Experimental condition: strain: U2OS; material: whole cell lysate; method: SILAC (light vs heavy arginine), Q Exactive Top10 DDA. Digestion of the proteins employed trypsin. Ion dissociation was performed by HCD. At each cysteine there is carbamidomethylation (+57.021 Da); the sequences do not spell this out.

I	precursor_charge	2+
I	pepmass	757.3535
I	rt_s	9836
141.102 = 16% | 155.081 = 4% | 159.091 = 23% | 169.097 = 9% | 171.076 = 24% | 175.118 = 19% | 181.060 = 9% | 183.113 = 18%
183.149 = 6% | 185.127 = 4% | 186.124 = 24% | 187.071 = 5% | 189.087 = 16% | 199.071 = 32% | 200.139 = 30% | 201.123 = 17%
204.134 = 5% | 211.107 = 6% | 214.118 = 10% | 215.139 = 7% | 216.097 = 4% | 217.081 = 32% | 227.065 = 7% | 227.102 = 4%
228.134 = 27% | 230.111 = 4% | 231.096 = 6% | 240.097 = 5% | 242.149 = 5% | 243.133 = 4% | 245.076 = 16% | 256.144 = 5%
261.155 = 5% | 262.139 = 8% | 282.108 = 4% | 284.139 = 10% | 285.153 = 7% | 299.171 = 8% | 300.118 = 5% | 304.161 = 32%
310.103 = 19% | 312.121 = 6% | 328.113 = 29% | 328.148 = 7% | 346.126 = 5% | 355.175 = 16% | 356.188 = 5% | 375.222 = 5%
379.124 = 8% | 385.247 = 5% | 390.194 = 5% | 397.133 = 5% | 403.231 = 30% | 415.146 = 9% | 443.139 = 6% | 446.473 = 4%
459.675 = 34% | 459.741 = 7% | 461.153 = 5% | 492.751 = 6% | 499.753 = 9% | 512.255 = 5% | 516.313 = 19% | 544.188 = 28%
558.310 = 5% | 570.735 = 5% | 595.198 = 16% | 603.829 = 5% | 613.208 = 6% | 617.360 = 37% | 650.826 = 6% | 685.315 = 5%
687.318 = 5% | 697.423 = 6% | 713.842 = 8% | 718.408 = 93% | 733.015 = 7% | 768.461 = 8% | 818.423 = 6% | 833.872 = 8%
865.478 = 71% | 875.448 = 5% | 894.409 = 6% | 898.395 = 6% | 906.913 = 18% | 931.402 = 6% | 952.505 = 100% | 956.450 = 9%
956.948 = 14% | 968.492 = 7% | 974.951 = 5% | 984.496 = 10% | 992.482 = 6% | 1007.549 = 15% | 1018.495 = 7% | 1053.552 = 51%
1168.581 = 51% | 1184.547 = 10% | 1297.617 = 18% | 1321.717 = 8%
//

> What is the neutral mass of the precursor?
Subtract 1.00728 from the m/z and multiply the result by 2: 1512.692 Da.

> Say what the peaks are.
175.118 -> y(1), 189.087 -> a(2), 199.071 -> b(2)-H2O, 215.139 -> int(TL), 217.081 -> b(2), 245.076 -> int(Q[Deamidated]D), 304.161 -> y(2), 328.113 -> b(3)-H2O, 346.126 -> b(3), 403.231 -> y(3), 443.139 -> b(4)-H2O, 461.153 -> b(4), 516.313 -> y(4), 544.188 -> b(5)-H2O, 617.360 -> y(5), 718.408 -> y(6), 865.478 -> y(7), 952.505 -> y(8), 1053.552 -> y(9), 1168.581 -> y(10), 1297.617 -> y(11)

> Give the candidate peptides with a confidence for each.
1) ESQ[Deamidated]DTSFTTLVER - near certain, 99%

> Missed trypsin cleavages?
The peptide contains none.

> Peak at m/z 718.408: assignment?
m/z 718.408 is labelled y(6), which refers to the last 6 residues (TTLVER), charge 1+.

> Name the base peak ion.
The ion observed at m/z 952.505 is y(8). It represents the last 8 residues (SFTTLVER), charge 1+.